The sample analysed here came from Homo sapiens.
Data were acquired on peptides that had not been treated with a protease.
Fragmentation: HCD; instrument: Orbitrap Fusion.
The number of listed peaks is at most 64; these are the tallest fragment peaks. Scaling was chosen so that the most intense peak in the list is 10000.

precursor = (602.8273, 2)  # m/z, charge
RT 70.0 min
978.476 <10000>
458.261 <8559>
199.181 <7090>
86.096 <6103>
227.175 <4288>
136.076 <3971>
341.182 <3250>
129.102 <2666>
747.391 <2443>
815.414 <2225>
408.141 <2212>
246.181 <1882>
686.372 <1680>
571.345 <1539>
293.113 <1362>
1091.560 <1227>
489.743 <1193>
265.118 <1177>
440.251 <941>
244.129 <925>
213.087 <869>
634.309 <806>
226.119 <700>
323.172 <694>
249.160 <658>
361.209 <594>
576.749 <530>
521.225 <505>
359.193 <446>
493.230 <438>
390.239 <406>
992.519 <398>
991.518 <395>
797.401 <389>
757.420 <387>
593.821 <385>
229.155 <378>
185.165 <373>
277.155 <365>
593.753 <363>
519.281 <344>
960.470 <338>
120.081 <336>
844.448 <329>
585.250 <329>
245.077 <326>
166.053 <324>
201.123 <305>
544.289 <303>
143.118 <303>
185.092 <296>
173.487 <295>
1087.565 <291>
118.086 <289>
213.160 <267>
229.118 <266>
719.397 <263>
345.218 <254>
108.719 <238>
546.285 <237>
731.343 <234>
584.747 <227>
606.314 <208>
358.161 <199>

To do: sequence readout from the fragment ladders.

The precursor ion at m/z 602.8273 carries charge 2+, so its neutral mass is 1203.640 Da.

y series from the C-terminal end, starting value H2O + H+ (19.018):
y1 118.086: +99.068 = V
y2 246.181: +128.095 = K
y3 361.209: +115.028 = D
y4 458.261: +97.052 = P
y5 571.345: +113.084 = L/I
y6 686.372: +115.027 = D
y7 815.414: +129.042 = E
y8 978.476: +163.062 = Y
y9 1091.560: +113.084 = L/I
Intact peptide (MH+) less the final y ion: 113.09 = L/I

b series, read from the N-terminus, starting from a proton (1.007):
b2 227.175: +226.168 = tentatively L/I + L/I
b3 390.239: +163.064 = Y
b4 519.281: +129.042 = E
b5 634.309: +115.028 = D
b6 747.391: +113.082 = L/I
b7 844.448: +97.057 = P
b9 1087.565: +243.117 = a gap (could be D + K, or G + W, or R + S, in either order)
MH+ minus water minus the last b ion: 99.07 = V

Result: LLYEDIPDKV, 1203.639 Da (calculated). The masses do not tell L from I, so that choice is not read from the ladders.

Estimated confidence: 99%
Identified fragments:
- y8, 978.476
- y4, 458.261
- a2, 199.181
- L/I immonium, 86.096
- b2, 227.175
- Y immonium, 136.076
- internal PDK, 341.182
- b6, 747.391
- y7, 815.414
- internal YED, 408.141
- y2, 246.181
- y6, 686.372
- y5, 571.345
- internal YE, 293.113
- y9, 1091.560
- y8++, 489.743
- internal YE-CO, 265.118
- y4-H2O, 440.251
- internal DK, 244.129
- internal PD, 213.087
- b5, 634.309
- internal LY-CO, 249.160
- y3, 361.209
- internal LYED, 521.225
- b3, 390.239
- y7-H2O, 797.401
- precursor-H2O++, 593.821
- y2-NH3, 229.155
- internal LY, 277.155
- b4, 519.281
- y8-H2O, 960.470
- b7, 844.448
- internal ED, 245.077
- internal DI-CO, 201.123
- b9++, 544.289
- internal PD-CO, 185.092
- b9, 1087.565
- y1, 118.086
- internal DI, 229.118
- a6, 719.397
- y9++, 546.285
- a5, 606.314
- internal EDI, 358.161